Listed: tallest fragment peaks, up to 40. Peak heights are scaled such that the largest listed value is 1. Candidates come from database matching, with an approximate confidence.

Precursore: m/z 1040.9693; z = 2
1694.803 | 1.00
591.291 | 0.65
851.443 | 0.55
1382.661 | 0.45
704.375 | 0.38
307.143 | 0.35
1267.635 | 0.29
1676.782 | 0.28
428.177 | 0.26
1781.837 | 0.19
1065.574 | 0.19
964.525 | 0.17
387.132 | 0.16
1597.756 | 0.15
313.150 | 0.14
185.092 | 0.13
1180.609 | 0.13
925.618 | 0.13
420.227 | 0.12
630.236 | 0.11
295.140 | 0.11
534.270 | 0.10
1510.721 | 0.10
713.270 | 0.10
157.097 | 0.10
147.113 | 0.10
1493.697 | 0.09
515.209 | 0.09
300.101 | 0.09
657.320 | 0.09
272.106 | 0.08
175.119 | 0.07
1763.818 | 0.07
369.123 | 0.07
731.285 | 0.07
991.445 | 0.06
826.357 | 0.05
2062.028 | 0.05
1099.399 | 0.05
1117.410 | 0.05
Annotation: 147.113 [y1], 157.097 [internal-GV], 185.092 [internal-SP], 272.106 [a3], 295.140 [internal-PSQ-H2O], 300.101 [b3], 307.143 [y2], 313.150 [internal-PSQ], 369.123 [b4-H2O], 387.132 [b4], 420.227 [y3], 428.177 [internal-PSQD], 515.209 [internal-PSQDS], 534.270 [y4], 591.291 [y5], 630.236 [internal-PSQDSD], 704.375 [y6], 851.443 [y7], 964.525 [y8], 1065.574 [y9], 1099.399 [b11-H2O], 1117.410 [b11], 1180.609 [y10], 1267.635 [y11], 1382.661 [y12], 1493.697 [y13-NH3], 1510.721 [y13], 1597.756 [y14], 1676.782 [y15-H2O], 1694.803 [y15], 1763.818 [y16-H2O], 1781.837 [y16]
Likeliest peptide: C(+39.99)GVSPSQDSDTLFLGNIC(+57.02)K (70%); something else (30%)

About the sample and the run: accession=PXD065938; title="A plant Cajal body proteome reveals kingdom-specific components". Biological source: Nicotiana benthamiana. The sample: material: leaf nuclear fractions and isolated Cajal bodies; extract: fluorescence-activated sorted nuclei and particles, crosslink reversed; method: label-free, Orbitrap Exploris 480, top20 HCD; pooled peak list. The peptides come from proteins digested with trypsin. Note that fragments of known charge are reported as if singly charged.